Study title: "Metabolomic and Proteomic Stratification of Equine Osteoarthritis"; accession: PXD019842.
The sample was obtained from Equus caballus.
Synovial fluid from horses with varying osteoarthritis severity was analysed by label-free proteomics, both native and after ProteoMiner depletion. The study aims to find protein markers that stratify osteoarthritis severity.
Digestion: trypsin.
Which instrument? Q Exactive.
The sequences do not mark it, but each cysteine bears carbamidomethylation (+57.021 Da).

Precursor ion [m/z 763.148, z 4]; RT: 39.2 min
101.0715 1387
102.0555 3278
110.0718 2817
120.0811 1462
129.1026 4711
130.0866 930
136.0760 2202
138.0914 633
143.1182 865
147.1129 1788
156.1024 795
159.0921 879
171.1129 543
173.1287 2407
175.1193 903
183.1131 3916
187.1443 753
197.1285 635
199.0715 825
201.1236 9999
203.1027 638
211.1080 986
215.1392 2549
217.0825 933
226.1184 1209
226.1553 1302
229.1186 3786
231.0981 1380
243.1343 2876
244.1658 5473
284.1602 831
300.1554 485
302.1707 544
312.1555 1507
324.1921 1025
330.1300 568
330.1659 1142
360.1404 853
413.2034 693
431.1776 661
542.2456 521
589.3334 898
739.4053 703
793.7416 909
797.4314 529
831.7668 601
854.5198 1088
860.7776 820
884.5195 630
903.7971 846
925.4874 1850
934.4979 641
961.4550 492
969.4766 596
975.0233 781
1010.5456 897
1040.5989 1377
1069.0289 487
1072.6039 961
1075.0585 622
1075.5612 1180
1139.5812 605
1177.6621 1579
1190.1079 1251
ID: EVLESLTEEAVKEDNSVHWTRPQKPK 99%
Mods: none
Calculated monoisotopic mass: 3048.5516 Da
Explained intensity: 78%
Bonds covered: 13 of 25
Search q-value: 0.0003
Organism: Equus caballus
Order not shown by the fragments: E1-V2, L3-L6, K12-D14, N15-V17, T20-K24
Fragment matches:
| m/z | ion |
|---|---|
| 101.07 | imm Q |
| 102.06 | a1 |
| 110.07 | imm H |
| 129.10 | y1-H2O |
| 130.09 | y1-NH3 |
| 143.12 | int AV-CO |
| 147.11 | y1 |
| 159.09 | imm W |
| 171.11 | int AV |
| 187.14 | int LT-CO |
| 197.13 | int LT-H2O |
| 199.07 | int ES-H2O |
| 201.12 | a2 |
| 203.10 | int TE-CO |
| 211.11 | b2-H2O |
| 215.14 | int LT |
| 217.08 | int ES |
| 226.12 | int PQ |
| 226.16 | y2-H2O |
| 229.12 | b2 |
| 231.10 | int TE |
| 243.13 | int LE |
| 244.17 | y2 |
| 284.16 | int SLT-H2O |
| 300.16 | int EAV |
| 302.17 | int SLT |
| 312.16 | int LES-H2O |
| 324.19 | b3-H2O |
| 330.13 | int EEA |
| 330.17 | int LES |
| 360.14 | int TEE |
| 431.18 | int TEEA |
| 589.33 | y9 2+ |
| 739.41 | y12 2+ |
| 793.74 | y20 3+ |
| 854.52 | y7 |
| 925.49 | y15 2+ |
| 975.02 | y16 2+ |
| 1010.55 | y17 2+ |
| 1040.60 | y8 |
| 1075.06 | y18 2+ |
| 1075.56 | y18 2+ iso1 |
| 1139.58 | y19 2+ |
| 1177.66 | y9 |
| 1190.11 | y20 2+ |